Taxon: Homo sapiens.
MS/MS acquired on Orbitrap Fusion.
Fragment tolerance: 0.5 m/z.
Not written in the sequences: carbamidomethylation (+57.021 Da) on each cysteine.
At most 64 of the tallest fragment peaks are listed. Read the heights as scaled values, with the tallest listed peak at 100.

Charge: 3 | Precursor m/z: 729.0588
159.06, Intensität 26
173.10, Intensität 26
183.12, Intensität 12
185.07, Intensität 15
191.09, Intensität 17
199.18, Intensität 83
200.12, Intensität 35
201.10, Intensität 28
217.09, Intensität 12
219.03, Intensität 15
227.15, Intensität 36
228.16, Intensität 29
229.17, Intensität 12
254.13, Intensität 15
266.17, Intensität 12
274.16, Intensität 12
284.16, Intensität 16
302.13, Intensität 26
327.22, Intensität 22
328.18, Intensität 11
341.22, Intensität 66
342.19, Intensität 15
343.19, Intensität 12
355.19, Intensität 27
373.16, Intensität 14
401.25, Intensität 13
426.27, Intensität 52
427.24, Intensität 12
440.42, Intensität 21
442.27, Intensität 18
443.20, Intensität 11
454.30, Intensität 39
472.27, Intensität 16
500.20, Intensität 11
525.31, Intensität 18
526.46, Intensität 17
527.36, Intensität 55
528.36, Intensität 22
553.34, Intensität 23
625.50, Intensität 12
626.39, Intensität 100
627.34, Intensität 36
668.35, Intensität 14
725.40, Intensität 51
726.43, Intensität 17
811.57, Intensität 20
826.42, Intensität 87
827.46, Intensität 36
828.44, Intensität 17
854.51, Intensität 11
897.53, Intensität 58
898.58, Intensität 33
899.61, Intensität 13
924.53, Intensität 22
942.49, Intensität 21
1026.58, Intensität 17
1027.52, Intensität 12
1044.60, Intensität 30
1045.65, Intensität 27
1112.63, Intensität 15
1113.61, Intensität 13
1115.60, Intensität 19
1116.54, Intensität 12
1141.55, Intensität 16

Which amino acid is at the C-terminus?
Lysine [K].

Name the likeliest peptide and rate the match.
LINLVDWSEAFATVVTAAEK(+8) - high, 99%

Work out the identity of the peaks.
[(626.39, "y6"), (826.42, "y8"), (199.18, "a2"), (341.22, "b3"), (897.53, "y9"), (527.36, "y5"), (426.27, "y4"), (725.40, "y7"), (454.30, "b4"), (227.15, "b2"), (827.46, "y8+i"), (627.34, "y6+i"), (898.58, "y9+i"), (1044.60, "y10"), (355.19, "y3"), (159.06, "W immonium"), (553.34, "b5"), (528.36, "y5+i"), (942.49, "b18-H2O^2"), (1115.60, "y11"), (726.43, "y7+i"), (1026.58, "y10-H2O"), (284.16, "y2"), (1141.55, "b10"), (668.35, "b6"), (1116.54, "y11+i"), (427.24, "y4+i"), (266.17, "y2-H2O"), (1027.52, "y10-H2O+i"), (854.51, "b7")]

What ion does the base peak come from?
The signal at m/z 626.39 corresponds to y6, namely the last 6 residues (VTAAEK), charge 1+.

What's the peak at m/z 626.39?
Peak m/z 626.39 -> y6: the last 6 residues (VTAAEK), charge 1+.

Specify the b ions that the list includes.
b2, b3, b4, b5, b6, b7 and b10.